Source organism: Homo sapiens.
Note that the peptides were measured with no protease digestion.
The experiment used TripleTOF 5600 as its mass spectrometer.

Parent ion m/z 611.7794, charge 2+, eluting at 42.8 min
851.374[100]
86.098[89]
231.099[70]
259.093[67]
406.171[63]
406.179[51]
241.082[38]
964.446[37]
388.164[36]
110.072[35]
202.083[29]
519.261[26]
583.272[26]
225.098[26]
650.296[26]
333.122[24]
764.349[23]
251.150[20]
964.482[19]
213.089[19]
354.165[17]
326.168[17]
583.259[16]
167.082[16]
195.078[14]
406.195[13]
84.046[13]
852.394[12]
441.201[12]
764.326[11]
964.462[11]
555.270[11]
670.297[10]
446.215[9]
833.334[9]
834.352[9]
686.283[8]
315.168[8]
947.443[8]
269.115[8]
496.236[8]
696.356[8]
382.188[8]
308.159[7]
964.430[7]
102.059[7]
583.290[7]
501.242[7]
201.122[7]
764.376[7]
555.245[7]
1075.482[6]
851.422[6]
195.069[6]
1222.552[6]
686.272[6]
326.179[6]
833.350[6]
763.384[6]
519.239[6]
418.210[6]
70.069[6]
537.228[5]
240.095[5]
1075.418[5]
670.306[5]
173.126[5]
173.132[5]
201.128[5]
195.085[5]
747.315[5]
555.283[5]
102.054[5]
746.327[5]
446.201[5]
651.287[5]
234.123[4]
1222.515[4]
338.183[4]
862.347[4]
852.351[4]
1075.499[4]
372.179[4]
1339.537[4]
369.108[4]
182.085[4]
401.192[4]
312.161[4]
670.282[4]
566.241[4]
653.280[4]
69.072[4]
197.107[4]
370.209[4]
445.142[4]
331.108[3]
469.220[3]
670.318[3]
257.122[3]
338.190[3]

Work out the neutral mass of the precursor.
With 1.00728 as the proton mass, (m/z − 1.00728) × 2 = 1221.544 Da.

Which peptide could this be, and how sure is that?
EEISNMIHSY
Match confidence: confident
Not ruled out: nothing close

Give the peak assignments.
851.374 y7, 86.098 imm. L/I, 231.099 a2, 259.093 b2, 406.171 y3, 241.082 b2-H2O, 388.164 y3-H2O, 110.072 imm. H, 202.083 internal-SN, 519.261 y4, 225.098 internal-HS, 650.296 y5, 333.122 internal-SNM, 764.349 y6, 251.150 internal-IH, 354.165 b3-H2O, 84.046 imm. E-H2O, 441.201 b4-H2O, 964.462 y8, 834.352 y7-NH3, 686.283 b6-H2O, 315.168 internal-ISN, 947.443 y8-NH3, 269.115 y2, 496.236 internal-NMIH, 501.242 y4-H2O, 555.245 b5-H2O, 1075.482 y9-H2O, 1222.552 precursor, 833.350 y7-H2O, 747.315 y6-NH3, 102.054 a1, 746.327 y6-H2O, 338.183 internal-IHS, 372.179 b3, 182.085 y1, 469.220 b8-NH3++

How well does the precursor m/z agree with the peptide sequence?
The error is +8.7 ppm relative to the theoretical m/z of 611.7741.